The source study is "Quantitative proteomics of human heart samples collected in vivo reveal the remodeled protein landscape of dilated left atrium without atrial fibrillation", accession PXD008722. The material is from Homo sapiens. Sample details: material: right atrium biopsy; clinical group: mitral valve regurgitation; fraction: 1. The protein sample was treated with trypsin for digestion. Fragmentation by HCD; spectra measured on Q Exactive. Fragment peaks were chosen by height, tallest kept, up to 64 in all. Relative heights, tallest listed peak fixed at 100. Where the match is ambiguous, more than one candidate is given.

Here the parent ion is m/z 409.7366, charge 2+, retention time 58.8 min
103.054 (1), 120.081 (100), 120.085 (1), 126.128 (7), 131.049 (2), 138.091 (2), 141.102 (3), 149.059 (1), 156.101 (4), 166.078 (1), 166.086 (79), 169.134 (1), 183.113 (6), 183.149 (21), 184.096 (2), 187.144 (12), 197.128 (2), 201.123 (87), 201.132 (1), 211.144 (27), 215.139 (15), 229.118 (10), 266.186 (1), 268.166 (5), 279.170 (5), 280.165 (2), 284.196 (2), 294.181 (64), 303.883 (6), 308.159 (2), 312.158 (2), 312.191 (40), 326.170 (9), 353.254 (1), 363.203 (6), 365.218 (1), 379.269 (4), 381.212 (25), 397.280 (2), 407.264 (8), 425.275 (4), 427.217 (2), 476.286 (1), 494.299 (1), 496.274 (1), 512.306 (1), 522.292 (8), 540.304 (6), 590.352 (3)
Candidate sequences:
#1 DLPLTLF (likely)
Observed mass: 817.459 Da
What each peak is:
103.054 1 n/a
120.081 100 imm. F
120.085 1 n/a
126.128 7 n/a
131.049 2 n/a
138.091 2 n/a
141.102 3 n/a
149.059 1 n/a
156.101 4 n/a
166.078 1 n/a
166.086 79 y1
169.134 1 n/a
183.113 6 n/a
183.149 21 internal LP-CO
184.096 2 n/a
187.144 12 internal LT-CO
197.128 2 internal LT-H2O
201.123 87 a2
201.132 1 n/a
211.144 27 internal LP
215.139 15 internal LT
229.118 10 b2
266.186 1 n/a
268.166 5 n/a
279.170 5 y2
280.165 2 n/a
284.196 2 n/a
294.181 64 internal PLT-H2O
303.883 6 n/a
308.159 2 b3-H2O
312.158 2 n/a
312.191 40 internal PLT
326.170 9 b3
353.254 1 n/a
363.203 6 n/a
365.218 1 n/a
379.269 4 n/a
381.212 25 n/a
397.280 2 n/a
407.264 8 n/a
425.275 4 internal LPLT
427.217 2 n/a
476.286 1 n/a
494.299 1 n/a
496.274 1 n/a
512.306 1 a5
522.292 8 b5-H2O
540.304 6 b5
590.352 3 y5